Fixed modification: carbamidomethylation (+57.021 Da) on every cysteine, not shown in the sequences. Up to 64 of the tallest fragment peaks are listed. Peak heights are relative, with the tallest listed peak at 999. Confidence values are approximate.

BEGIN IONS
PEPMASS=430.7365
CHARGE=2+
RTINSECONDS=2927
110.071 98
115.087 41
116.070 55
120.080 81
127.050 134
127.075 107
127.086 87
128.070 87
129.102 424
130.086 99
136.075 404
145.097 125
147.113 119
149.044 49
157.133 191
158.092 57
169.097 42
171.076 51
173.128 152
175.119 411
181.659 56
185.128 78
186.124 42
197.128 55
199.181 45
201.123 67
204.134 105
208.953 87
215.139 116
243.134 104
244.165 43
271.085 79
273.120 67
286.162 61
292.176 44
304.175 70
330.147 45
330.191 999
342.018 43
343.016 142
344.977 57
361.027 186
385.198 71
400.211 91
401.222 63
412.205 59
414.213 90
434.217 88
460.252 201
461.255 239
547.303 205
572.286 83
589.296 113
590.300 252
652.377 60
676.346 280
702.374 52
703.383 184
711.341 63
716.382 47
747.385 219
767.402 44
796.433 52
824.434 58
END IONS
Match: LAELMQR
Confidence: secure
Close rivals: none in contention
Modifications: none; Molecular formula: C36H65N11O11S; Calculated monoisotopic mass: 859.4586 Da; Error: -0.1 ppm; Observed mass: 859.458 Da; Residues whose order the peaks leave open: M5-Q6
Ions assigned: {"a2+": 157.133, "y1-NH3+": 158.092, "y1+": 175.119, "b2+": 185.128, "y3+": 434.217, "y4+": 547.303, "y5+": 676.346, "y6+": 747.385}

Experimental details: The origin of the sample is Mycobacterium tuberculosis H37Rv. The sample was digested using trypsin. Measured on Orbitrap Eclipse.